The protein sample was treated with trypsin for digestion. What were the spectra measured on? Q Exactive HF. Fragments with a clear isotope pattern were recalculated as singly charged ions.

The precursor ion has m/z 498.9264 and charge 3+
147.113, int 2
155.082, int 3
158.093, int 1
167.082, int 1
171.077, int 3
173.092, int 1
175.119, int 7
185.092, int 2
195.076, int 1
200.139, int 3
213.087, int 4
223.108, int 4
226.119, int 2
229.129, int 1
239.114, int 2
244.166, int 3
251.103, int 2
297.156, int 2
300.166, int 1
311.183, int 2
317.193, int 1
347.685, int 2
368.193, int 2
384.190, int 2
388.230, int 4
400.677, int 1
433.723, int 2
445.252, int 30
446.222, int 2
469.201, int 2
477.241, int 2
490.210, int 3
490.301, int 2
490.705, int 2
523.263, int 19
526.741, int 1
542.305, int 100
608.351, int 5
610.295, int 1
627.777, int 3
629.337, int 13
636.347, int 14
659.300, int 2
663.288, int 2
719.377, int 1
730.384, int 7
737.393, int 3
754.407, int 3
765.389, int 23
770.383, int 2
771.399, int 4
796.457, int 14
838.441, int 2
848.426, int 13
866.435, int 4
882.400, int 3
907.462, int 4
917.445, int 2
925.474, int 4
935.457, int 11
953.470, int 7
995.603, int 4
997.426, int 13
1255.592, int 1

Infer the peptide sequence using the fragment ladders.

With m/z 498.9264 and charge 3+, the precursor has a neutral mass of 1493.757 Da.

Beginning at water plus a proton (19.018), read the y ions from the C-terminus:
y1 175.119: +156.101 = R
y3 317.193: +142.074 = possibly A + A
y4 388.230: +71.037 = A
y5 445.252: +57.022 = G
y6 542.305: +97.053 = P
y7 629.337: +87.032 = S
y8 730.384: +101.047 = T
Difference between MH+ and the last y ion: 764.38 = a gap, not read here

b ladder as read from the N-terminus, with a proton (1.007) as the base:
b2 155.082: +154.075 = a mass that would fit G + P
b3 311.183: +156.101 = R
b5 523.263: +212.080 = a mass that would fit D + P
b6 636.347: +113.084 = L/I
b7 765.389: +129.042 = E
b8 866.435: +101.046 = T
b9 953.470: +87.035 = S

These steps get as far as [154.075]R[212.080]LETSPGA[142.074]R, leaving the gaps open. L is written for L/I.

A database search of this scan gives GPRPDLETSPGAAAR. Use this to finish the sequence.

GP accounts for the 154.075 gap (calc. 154.074).
PD accounts for the 212.080 gap (calc. 212.080).
AA accounts for the 142.074 gap (calc. 142.074).
Its calculated mass is 1493.759 Da, and the precursor gives 1493.757.

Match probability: 0.99
Marked peaks:
b2: 155.082
y1-NH3: 158.093
int(SP-H2O): 167.082
y1: 175.119
int(SP): 185.092
int(PD): 213.087
int(PGA): 226.119
y2-NH3: 229.129
int(PGAA): 297.156
y3-NH3: 300.166
b3: 311.183
y3: 317.193
int(PGAAA): 368.193
y4: 388.230
b8++: 433.723
y5: 445.252
b9++: 477.241
b5: 523.263
y6: 542.305
a6: 608.351
y7: 629.337
b6: 636.347
y14++: 719.377
y8: 730.384
a7: 737.393
b7: 765.389
a8: 838.441
b8-H2O: 848.426
b8: 866.435
a9: 925.474
b9-H2O: 935.457
b9: 953.470